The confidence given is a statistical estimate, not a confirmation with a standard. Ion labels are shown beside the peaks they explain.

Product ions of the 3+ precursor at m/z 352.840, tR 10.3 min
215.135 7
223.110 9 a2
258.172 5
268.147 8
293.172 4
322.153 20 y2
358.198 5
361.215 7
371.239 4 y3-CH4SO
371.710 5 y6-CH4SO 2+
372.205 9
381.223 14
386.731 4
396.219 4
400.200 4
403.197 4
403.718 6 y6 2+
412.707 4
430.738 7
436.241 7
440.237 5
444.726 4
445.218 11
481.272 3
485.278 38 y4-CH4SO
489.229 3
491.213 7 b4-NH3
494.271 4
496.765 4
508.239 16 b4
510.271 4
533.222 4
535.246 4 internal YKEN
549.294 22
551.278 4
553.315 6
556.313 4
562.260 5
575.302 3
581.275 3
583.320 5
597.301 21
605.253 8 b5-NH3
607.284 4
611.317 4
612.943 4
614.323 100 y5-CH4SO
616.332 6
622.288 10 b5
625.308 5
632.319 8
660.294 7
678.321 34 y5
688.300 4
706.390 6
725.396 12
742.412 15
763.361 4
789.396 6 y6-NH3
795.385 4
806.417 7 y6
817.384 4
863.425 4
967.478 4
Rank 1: SYKENIM[Oxidation]R
Confidence in the match: high, 98%
Mods: oxidation on M7; Elemental formula: C44H73N13O15S; Calculated mass: 1055.5070 Da; Explained intensity: 47%; Measured neutral mass: 1055.498 Da; Stretches of unproven order: S1-Y2, M7-R8

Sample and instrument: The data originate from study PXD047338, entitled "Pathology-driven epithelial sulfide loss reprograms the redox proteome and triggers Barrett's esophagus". The sample was prepared from Homo sapiens. Sample conditions: material: esophageal biopsy. Enzymatic digestion was performed using trypsin. MS instrument: timsTOF Pro 2.